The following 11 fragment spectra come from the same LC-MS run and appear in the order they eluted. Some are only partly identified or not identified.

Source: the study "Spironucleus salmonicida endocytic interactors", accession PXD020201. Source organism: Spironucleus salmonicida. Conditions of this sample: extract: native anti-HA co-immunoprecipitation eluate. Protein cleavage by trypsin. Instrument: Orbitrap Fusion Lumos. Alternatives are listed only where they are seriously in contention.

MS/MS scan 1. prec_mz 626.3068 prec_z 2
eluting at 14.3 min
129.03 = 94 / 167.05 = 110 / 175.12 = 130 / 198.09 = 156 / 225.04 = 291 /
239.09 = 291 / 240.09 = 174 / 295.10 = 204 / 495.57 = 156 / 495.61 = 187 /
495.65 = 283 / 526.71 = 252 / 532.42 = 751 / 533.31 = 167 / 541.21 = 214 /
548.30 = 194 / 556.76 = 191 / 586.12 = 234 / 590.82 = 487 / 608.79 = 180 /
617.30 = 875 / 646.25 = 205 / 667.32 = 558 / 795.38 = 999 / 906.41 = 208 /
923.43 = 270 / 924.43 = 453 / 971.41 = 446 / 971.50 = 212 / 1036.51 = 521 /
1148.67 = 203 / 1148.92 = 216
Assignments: 795.38 -> y6; 617.30 -> prec-H2O²⁺; 667.32 -> y5; 1036.51 -> y8; 923.43 -> y7; 906.41 -> y7-NH3; 198.09 -> b2-H2O; 175.12 -> y1
Leading candidate: QSIQQSQYNR [98%]

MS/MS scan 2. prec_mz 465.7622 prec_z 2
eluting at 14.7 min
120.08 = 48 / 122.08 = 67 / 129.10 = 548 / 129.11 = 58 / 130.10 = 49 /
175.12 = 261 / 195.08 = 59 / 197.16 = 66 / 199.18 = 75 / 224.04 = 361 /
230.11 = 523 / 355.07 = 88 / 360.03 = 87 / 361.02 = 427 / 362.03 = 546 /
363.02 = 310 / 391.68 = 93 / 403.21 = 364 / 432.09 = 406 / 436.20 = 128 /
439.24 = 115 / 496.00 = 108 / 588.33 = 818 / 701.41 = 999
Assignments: 701.41 -> y6; 588.33 -> y5; 230.11 -> b2; 403.21 -> y3; 175.12 -> y1
Leading candidate: TQLGKPMR [80%]

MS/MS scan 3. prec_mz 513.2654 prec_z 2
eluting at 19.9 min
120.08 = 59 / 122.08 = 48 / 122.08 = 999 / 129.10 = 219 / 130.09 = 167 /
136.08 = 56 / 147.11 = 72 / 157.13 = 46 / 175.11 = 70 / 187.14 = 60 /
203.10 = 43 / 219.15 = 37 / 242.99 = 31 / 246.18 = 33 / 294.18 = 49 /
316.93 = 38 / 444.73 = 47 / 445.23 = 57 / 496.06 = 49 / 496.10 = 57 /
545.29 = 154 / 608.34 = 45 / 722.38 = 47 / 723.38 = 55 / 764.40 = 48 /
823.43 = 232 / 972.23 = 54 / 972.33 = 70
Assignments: 823.43 -> y7; 129.10 -> y1-H2O; 130.09 -> y1-NH3; 147.11 -> y1; 175.11 -> a2; 120.08 -> immonium F; 294.18 -> y2; 722.38 -> y6; 608.34 -> y5; 203.10 -> b2
Leading candidate: TTTNNSIFK [95%]

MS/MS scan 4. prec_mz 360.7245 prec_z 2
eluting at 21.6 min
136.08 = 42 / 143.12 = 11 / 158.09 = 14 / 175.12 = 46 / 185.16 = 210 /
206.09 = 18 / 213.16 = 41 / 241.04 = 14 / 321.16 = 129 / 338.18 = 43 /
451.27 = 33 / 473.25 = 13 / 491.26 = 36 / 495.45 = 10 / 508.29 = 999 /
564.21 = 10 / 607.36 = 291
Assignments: no ion series assigned
Leading candidate: no reliable match

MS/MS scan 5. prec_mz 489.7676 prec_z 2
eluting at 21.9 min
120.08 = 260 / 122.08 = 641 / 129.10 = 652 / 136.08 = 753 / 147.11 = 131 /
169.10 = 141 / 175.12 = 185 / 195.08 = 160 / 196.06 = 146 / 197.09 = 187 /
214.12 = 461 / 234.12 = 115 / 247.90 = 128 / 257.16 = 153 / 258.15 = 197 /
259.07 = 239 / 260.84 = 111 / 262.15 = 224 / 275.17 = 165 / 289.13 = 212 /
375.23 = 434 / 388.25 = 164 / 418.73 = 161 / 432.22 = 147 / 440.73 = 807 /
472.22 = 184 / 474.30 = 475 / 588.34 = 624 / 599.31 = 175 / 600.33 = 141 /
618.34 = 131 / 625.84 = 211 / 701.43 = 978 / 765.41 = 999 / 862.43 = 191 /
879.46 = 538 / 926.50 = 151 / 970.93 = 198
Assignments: 765.41 -> y6; 129.10 -> y1-H2O; 879.46 -> y7; 214.12 -> b2; 120.08 -> immonium F; 258.15 -> y2-NH3; 862.43 -> y7-NH3; 197.09 -> b2-NH3; 472.22 -> b4-H2O; 275.17 -> y2; 388.25 -> y3; 257.16 -> y2-H2O; 600.33 -> y5-H2O; 147.11 -> y1; 618.34 -> y5
Leading candidate: VNFETLQK [98%]
Likely co-fragmented peptide: EM(ox)INVLSR (2+, m/z 489.26): 175.12 -> y1; 262.15 -> y2; 375.23 -> y3; 474.30 -> y4; 588.34 -> y5; 701.43 -> y6

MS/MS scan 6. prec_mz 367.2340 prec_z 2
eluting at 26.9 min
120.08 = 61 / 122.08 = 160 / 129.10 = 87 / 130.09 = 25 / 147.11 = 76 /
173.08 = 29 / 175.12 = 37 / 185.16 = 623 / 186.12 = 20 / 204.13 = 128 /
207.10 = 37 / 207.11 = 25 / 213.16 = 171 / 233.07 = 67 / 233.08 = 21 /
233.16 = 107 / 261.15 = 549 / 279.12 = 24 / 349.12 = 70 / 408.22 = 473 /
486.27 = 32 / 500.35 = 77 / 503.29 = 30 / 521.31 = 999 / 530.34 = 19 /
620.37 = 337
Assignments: 521.31 -> y5; 185.16 -> a2; 261.15 -> y3; 408.22 -> y4; 620.37 -> y6; 213.16 -> b2; 204.13 -> y2; 129.10 -> y1-H2O; 147.11 -> y1; 120.08 -> immonium F; 130.09 -> y1-NH3; 186.12 -> y2-H2O; 530.34 -> b5
Leading candidate: LVLFGGK [98%]

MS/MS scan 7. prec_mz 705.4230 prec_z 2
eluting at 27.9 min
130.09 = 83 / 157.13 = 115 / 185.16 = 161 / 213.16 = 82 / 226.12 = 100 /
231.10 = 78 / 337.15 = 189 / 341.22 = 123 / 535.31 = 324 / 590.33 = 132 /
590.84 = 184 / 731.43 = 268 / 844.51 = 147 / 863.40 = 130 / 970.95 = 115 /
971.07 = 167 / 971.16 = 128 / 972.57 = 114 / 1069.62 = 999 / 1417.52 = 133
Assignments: 1069.62 -> y10; 535.31 -> y10²⁺; 731.43 -> y7; 185.16 -> a2; 844.51 -> y8; 590.33 -> y11-H2O²⁺; 341.22 -> b3; 972.57 -> y9; 226.12 -> int QP; 130.09 -> y1-NH3; 213.16 -> b2; 231.10 -> int TE
Leading candidate: LVQPQITEIVAAK [90%]

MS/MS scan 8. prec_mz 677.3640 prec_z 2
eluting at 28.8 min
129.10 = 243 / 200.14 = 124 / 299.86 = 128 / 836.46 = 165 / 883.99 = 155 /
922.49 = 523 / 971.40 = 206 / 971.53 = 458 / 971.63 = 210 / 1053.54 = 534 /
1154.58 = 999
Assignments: 1154.58 -> y10; 1053.54 -> y9; 922.49 -> y8; 200.14 -> b2
Leading candidate: AKTMSELFSLAR [90%]

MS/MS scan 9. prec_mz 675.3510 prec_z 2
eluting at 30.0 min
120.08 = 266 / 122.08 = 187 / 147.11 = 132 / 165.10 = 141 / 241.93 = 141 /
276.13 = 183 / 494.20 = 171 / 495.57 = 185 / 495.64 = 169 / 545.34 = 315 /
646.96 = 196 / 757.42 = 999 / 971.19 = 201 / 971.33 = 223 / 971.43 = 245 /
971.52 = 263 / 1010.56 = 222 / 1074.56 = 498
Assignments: 757.42 -> y6; 1074.56 -> y9; 545.34 -> y4; 120.08 -> immonium F; 1010.56 -> y9-CH4SO; 276.13 -> b2; 494.20 -> b4; 147.11 -> y1
Leading candidate: FQM(ox)AVPDLWVK [85%]

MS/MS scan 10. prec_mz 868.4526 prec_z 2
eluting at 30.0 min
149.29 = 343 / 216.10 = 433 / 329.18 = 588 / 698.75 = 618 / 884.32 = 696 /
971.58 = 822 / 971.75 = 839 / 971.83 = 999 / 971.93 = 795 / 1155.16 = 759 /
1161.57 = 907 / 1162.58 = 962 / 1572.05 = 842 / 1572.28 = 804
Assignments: 1162.58 -> b11+i; 1161.57 -> b11; 329.18 -> b3; 216.10 -> b2
Leading candidate: SQLFVPVTSDSFSPPK [35%]

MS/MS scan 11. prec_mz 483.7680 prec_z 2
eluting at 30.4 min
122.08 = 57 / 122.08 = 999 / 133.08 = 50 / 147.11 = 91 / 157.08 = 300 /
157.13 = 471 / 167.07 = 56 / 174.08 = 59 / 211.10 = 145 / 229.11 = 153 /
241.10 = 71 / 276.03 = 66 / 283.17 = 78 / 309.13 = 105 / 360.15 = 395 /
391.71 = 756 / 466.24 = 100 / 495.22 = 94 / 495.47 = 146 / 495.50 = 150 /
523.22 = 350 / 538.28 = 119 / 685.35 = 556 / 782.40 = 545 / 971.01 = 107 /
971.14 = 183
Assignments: 391.71 -> y6²⁺; 685.35 -> y5; 782.40 -> y6; 157.13 -> a2; 360.15 -> int PFD; 523.22 -> int PFDY; 538.28 -> y4; 147.11 -> y1
Leading candidate: ALPFDYLK [80%]